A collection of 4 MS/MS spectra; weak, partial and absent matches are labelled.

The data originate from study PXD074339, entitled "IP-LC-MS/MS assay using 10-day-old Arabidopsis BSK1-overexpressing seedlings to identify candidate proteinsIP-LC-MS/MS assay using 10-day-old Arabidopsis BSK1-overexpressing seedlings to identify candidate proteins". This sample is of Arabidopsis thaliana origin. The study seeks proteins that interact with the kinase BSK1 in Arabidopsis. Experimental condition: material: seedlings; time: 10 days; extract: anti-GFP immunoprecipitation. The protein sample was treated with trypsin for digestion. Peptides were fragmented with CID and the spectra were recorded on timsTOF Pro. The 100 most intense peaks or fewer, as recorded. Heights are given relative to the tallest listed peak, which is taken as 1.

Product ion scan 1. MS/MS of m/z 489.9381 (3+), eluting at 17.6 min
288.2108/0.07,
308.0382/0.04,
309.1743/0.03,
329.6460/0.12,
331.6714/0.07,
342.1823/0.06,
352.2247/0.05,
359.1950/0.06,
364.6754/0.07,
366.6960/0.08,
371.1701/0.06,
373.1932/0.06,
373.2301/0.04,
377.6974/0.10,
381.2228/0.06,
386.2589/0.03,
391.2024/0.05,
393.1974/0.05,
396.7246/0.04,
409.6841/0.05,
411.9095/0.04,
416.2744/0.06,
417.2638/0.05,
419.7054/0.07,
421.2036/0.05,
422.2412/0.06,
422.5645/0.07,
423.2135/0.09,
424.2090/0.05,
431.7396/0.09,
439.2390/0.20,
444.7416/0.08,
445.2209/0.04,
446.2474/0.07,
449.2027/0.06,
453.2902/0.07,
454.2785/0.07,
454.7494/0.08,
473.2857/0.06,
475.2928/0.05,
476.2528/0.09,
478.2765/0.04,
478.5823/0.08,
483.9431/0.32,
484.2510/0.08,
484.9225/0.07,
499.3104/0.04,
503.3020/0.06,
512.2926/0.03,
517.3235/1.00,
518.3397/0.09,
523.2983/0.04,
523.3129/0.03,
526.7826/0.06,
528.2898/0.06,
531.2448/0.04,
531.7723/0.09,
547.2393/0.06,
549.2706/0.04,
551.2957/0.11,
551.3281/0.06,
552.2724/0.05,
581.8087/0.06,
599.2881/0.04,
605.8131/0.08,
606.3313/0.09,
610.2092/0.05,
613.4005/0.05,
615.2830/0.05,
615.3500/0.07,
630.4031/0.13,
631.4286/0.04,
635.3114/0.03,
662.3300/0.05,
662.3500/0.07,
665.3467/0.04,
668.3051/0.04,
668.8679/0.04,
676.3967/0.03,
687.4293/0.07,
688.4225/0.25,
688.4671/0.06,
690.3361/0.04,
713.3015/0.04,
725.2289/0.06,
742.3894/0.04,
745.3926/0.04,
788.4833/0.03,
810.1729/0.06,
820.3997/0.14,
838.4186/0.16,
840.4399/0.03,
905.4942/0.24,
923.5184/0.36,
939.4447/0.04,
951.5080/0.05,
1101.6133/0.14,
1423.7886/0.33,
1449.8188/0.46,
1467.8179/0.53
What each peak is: y2 at 288.2108 | b5-H2O++ at 331.6714 | b6++ at 391.2024 | y3 at 416.2744 | b7++ at 419.7054 | b3 at 423.2135 | b8++ at 476.2528 | prec-H2O+++ at 483.9431 | y4-H2O at 499.3104 | y4 at 517.3235 | y9++ at 523.2983 | b9++ at 526.7826 | b4 at 551.2957 | b10-H2O++ at 581.8087 | y5 at 630.4031 | b5-H2O at 662.3300 | y6 at 687.4293 | y7 at 788.4833 | b7-H2O at 820.3997 | b7 at 838.4186 | b8 at 951.5080 | prec at 1467.8179
Sequences that fit: {"(cam)-LHDKETGITQLR": 0.25, "LH(cam)DKETGITQLR": 0.10}
Localization is not certain.

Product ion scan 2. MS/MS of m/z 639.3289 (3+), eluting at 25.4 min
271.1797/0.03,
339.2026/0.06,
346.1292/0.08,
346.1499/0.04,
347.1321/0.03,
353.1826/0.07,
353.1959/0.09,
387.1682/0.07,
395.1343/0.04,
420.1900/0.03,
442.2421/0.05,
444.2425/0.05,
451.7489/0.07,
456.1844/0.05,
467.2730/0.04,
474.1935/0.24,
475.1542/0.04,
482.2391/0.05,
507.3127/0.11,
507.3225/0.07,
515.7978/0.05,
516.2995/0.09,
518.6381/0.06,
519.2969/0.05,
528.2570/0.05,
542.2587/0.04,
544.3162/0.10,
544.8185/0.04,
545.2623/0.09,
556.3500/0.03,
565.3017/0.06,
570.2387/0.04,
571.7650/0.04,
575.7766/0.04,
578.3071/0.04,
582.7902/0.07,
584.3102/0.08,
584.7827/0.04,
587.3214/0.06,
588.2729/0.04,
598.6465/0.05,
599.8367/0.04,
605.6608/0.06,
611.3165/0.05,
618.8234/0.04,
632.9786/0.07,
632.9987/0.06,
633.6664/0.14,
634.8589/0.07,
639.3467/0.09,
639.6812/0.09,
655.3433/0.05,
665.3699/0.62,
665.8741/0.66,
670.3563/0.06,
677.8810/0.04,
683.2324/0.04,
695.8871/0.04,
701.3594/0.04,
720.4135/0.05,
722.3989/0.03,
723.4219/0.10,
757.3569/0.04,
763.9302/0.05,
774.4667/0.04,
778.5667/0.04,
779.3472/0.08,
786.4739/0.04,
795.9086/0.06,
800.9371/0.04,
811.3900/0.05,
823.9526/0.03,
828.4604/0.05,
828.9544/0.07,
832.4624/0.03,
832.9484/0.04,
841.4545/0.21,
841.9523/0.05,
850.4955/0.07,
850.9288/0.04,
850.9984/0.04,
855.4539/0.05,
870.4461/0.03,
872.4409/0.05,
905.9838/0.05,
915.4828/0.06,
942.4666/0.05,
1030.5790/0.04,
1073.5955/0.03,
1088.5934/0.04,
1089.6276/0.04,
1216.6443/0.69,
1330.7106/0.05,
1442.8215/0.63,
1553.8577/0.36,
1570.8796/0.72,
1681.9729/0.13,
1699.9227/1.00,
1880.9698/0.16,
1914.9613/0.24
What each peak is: b3 at 346.1292 | b3 iso1 at 347.1321 | b4-H2O at 456.1844 | b4 at 474.1935 | y8++ at 515.7978 | y4-NH3 at 556.3500 | prec-NH3+++ at 633.6664 | y11++ at 665.3699 | y11++ iso1 at 665.8741 | b7-H2O at 811.3900 | y14-H2O++ at 841.4545 | y14-H2O++ iso1 at 841.9523 | y15-H2O++ at 905.9838 | y8 at 1030.5790 | y10 at 1216.6443 | y12 at 1442.8215 | y13-NH3 at 1553.8577 | y13 at 1570.8796 | y14 at 1699.9227
Sequences that fit: {"SEEQLLEGGDRELQK(cam)K": 0.20, "SEEQLLE(cam)GGDRELQKK": 0.05, "SEEQLLEGGDRE(cam)LQKK": 0.05}
Localization is not certain.

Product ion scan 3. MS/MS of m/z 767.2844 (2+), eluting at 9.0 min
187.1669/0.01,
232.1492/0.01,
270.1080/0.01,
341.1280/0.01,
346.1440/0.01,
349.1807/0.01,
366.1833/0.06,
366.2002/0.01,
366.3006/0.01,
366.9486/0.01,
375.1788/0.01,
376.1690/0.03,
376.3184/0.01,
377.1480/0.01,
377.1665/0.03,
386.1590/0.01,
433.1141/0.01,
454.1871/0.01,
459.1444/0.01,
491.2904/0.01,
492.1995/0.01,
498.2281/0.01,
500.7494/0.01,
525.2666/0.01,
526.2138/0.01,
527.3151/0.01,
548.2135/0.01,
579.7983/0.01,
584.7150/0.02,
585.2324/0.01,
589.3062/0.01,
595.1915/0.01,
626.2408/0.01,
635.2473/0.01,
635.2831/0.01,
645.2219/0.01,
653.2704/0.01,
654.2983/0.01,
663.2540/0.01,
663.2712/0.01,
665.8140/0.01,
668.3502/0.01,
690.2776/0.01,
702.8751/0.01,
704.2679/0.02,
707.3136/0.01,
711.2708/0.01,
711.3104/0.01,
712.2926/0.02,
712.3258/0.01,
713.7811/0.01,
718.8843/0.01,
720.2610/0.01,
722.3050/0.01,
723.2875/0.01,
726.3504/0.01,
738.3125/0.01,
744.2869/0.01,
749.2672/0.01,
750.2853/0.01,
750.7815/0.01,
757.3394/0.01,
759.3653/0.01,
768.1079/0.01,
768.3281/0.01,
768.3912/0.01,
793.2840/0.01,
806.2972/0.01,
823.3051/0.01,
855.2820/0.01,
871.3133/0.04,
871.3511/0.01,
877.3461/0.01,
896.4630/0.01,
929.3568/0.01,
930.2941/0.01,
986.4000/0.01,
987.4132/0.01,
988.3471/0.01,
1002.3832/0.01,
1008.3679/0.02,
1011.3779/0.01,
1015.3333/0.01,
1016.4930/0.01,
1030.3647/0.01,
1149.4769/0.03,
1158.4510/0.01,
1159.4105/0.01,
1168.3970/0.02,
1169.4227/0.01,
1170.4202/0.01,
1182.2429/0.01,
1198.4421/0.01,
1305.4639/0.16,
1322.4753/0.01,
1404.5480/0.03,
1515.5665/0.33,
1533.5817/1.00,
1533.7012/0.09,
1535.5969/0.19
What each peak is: b3 at 366.1833 | y2 at 376.1690 | b4 at 526.2138 | y4 at 548.2135 | y8++ at 584.7150 | a5 at 635.2831 | b5 at 663.2712 | y5 at 711.2708 | b6 at 823.3051 | y6 at 871.3133 | y7 at 1008.3679 | y8 at 1168.3970 | y9 at 1305.4639 | y10 at 1404.5480 | prec at 1533.5817
Sequences that fit: {"EVHC(cam)HC(cam)YGDYH(cam)": 0.70}

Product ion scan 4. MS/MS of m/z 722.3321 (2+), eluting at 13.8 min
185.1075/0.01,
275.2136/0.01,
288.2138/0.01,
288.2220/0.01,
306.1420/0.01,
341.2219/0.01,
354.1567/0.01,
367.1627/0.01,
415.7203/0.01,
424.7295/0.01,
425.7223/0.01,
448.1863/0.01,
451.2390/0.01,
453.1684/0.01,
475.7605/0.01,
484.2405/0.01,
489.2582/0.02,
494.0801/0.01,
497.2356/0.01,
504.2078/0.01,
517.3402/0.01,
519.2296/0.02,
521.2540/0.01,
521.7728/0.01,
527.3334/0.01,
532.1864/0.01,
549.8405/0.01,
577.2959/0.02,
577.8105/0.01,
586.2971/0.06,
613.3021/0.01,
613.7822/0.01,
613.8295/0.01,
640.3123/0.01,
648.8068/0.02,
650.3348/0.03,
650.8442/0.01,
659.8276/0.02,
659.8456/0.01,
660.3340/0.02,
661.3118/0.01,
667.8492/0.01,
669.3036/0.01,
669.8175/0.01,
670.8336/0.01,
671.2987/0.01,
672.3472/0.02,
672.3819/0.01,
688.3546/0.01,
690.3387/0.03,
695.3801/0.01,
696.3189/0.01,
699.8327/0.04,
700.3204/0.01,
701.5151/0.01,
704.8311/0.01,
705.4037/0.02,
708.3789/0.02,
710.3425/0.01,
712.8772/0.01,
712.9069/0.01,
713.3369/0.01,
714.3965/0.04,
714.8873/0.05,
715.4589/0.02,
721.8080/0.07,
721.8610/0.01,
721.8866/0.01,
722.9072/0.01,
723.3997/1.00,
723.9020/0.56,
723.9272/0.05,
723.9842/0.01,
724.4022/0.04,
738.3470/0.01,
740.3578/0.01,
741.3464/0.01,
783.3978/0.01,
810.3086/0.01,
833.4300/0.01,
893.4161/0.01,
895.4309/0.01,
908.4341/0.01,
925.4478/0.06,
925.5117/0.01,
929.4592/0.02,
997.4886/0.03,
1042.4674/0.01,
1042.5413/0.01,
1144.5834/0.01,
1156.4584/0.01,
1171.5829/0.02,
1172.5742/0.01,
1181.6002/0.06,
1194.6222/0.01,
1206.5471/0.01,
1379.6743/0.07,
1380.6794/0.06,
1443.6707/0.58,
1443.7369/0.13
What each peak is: b3 at 448.1863 | b4 at 519.2296 | y5 at 577.2959 | y11-NH3++ at 640.3123 | y11++ at 648.8068 | prec-H2O++ at 713.3369 | y6 at 740.3578 | y8 at 925.4478 | b10 at 1156.4584 | y10 at 1181.6002
Sequences that fit: {"M(ox)DK(cam)AGQYSSDLR": 0.40}